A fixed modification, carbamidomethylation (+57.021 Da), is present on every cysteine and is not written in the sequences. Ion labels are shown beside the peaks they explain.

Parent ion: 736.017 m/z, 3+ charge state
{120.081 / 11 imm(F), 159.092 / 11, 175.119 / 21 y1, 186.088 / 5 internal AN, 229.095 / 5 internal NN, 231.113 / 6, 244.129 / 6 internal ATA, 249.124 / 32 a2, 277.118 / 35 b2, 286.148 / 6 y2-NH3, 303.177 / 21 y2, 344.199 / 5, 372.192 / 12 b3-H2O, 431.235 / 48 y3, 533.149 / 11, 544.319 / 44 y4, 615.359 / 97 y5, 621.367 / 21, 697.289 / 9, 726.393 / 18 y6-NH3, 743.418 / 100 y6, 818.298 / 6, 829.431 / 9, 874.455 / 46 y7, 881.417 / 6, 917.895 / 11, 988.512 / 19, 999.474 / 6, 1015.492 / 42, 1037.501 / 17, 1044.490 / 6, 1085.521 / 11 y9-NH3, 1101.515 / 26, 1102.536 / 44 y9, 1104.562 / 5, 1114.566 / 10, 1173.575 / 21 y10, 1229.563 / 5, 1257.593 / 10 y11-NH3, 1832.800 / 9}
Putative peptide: EFIDNGGAGATANNMQALQQR 99%
Share of listed intensity explained: 71% | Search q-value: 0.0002 | Precursor neutral mass: 2205.029 Da

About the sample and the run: Species listed for the study: Spodoptera frugiperda and Trichoplusia ni. Sample conditions: strain: High Five; material: cells; extract: tryptic peptides, high pH reversed-phase prefractionated; method: MaxQuant Andromeda peak list, HCD FTMS. Protein digestion was performed with trypsin. Multiply charged fragments may be listed at their singly charged m/z, since the data were charge-deconvoluted.